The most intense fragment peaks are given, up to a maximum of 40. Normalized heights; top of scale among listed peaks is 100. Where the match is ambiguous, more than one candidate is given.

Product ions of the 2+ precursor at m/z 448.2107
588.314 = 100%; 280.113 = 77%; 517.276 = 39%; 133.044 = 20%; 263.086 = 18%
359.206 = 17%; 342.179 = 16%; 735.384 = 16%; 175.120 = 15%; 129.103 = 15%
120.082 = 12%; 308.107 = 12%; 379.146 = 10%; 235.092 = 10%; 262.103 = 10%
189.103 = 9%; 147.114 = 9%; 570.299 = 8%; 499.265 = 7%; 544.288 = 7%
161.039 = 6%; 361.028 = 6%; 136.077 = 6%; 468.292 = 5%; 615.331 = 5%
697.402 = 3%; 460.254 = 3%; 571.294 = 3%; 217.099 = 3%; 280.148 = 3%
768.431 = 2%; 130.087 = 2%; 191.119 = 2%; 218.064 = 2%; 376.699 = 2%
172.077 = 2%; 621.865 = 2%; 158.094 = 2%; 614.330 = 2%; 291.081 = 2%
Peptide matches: {"C[Carbamidomethyl]FAGTPSR": "high"}
Mods: carbamidomethylation on C1
Monoisotopic mass: 894.4018 Da
Precursor error: +5.6 ppm
Backbone bonds with an ion: 6 of 7
Measured neutral mass: 894.407 Da
Residues the ladder does not order: P6-S7
Fragment annotation: imm(F) (120.082) | a_1 (133.044) | y_1-NH3 (158.094) | y_1 (175.120) | a_2 (280.113) | b_2 (308.107) | y_3-NH3 (342.179) | y_3 (359.206) | b_3 (379.146) | y_4 (460.254) | y_5-H2O (499.265) | y_5 (517.276) | y_6-H2O (570.299) | y_6 (588.314) | y_7 (735.384)

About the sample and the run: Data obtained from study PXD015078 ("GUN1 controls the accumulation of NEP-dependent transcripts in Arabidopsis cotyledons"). Sample from Arabidopsis thaliana. Sample details: strain: Col-0; genotype: wild type; material: seedlings (cotyledons); treatment: lincomycin; time: 6 days after sowing; extract: soluble protein fraction. The protein sample was treated with trypsin for digestion. Instrument of acquisition: Q Exactive.